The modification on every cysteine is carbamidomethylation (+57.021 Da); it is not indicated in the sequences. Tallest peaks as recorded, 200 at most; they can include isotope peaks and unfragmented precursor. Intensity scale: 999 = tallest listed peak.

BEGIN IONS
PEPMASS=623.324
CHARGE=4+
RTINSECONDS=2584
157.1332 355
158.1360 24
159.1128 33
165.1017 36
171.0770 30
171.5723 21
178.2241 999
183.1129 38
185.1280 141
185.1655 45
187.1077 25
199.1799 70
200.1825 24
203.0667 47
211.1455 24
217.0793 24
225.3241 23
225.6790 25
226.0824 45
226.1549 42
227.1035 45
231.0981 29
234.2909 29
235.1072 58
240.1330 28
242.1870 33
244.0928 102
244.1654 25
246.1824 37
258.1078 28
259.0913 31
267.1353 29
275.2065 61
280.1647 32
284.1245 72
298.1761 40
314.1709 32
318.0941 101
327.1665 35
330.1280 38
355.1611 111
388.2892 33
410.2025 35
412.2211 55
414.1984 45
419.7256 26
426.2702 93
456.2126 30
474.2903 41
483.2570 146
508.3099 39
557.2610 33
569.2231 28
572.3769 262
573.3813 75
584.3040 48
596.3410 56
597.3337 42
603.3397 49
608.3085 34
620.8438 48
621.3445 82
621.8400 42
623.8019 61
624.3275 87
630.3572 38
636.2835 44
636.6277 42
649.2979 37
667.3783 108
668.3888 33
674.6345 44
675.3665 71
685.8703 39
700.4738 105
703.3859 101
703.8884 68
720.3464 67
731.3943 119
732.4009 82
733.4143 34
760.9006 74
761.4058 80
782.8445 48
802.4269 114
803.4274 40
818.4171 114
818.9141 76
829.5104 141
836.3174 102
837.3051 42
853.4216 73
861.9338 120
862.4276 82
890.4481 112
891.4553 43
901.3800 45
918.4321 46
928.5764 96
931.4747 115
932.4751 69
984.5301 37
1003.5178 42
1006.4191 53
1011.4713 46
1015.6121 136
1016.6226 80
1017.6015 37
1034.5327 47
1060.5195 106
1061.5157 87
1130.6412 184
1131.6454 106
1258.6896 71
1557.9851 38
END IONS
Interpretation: AIKPEGATSDDFQDSVEKPSLKK 0.99
Calculated monoisotopic mass: 2489.2649 Da
Matched intensity: 42%
Precursor neutral mass: 2489.267 Da
Assignments: y2 (275.21) | y3 (388.29) | y4+++ (159.11) | y5 (572.38) | y6 (700.47) | y7 (829.51) | y8 (928.58) | y9 (1015.61) | y9++ (508.31) | y10 (1130.64) | y11 (1258.69) | y12++ (703.39) | y13++ (760.90) | y14++ (818.42) | y15++ (861.93) | b2 (185.13) | b6 (596.34) | b7 (667.38) | y11-H2O++ (620.84) | y11-NH3++ (621.34) | y15-NH3++ (853.42) | b9-NH3++ (419.73) | a2 (157.13) | internal EGA (258.11) | internal PSL-H2O (280.16) | internal PEG (284.12) | internal PSL (298.18) | internal SDD (318.09) | internal PEGA (355.16) | internal KPEG (412.22) | internal KPSL (426.27) | a2 M+1 (158.14) | y5 M+1 (573.38) | y12++ M+1 (703.89) | y13++ M+1 (761.41) | y14++ M+1 (818.91) | y9 M+1 (1016.62) | y10 M+1 (1131.65)

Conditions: Material from Arabidopsis thaliana was analysed. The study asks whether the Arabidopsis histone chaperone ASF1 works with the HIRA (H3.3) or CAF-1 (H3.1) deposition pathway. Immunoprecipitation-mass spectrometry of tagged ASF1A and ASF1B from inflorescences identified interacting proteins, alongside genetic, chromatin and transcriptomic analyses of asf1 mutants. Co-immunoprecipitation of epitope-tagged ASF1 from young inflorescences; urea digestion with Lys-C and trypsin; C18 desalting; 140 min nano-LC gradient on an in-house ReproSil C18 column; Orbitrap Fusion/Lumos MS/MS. Sample details: strain: Col-0; method: IP-MS, 140 min gradient, Orbitrap. The sample was digested using trypsin. Fragmentation method: HCD.